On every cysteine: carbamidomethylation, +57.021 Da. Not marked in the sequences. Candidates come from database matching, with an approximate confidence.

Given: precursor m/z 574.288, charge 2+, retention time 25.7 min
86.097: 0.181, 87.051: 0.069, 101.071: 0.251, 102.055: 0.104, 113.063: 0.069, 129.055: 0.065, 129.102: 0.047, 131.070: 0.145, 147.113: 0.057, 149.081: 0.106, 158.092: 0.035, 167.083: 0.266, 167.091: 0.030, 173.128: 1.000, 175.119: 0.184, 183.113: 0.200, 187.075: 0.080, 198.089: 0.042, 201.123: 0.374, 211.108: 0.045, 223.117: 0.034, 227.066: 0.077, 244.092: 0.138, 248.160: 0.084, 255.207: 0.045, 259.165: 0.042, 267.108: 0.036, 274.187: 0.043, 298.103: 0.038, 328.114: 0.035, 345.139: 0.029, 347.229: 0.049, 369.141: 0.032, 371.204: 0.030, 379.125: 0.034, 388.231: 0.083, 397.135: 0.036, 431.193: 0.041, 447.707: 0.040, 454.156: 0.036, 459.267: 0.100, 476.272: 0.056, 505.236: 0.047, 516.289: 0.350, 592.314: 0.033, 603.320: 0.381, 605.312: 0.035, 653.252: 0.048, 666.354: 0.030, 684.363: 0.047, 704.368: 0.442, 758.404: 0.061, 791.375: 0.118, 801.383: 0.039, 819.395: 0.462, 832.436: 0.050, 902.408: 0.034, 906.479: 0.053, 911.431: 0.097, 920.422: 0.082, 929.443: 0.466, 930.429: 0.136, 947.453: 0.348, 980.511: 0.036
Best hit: SIQDTSGANVR
Posterior probability: 0.99
Elemental formula: C45H78N16O19
Theoretical neutral mass: 1146.5629 Da
Explained intensity: 67%
Backbone bonds with an ion: 9 of 10
Precursor neutral mass: 1146.561 Da
Assignments: 86.097: immonium L/I, 101.071: immonium Q, 158.092: y1-NH3, 173.128: a2, 175.119: y1, 183.113: b2-H2O, 201.123: b2, 244.092: int. QD, 274.187: y2, 345.139: int. QDT, 371.204: y3-NH3, 388.231: y3, 459.267: y4, 516.289: y5, 603.320: y6, 704.368: y7, 801.383: y8-H2O, 819.395: y8, 929.443: y9-H2O, 930.429: y9-NH3, 947.453: y9
Probably co-isolated: EVEGEEEVTK (2+, m/z 574.77): 147.113: y1, 248.160: y2, 347.229: y3, 476.272: y4, 605.312: y5, 791.375: y7, 920.422: y8

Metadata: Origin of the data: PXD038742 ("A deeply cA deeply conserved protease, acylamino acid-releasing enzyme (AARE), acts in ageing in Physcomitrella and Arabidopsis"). Conditions of this sample: organism: Physcomitrella patens. The proteins underwent trypsin digestion. Analysis was carried out on Q Exactive.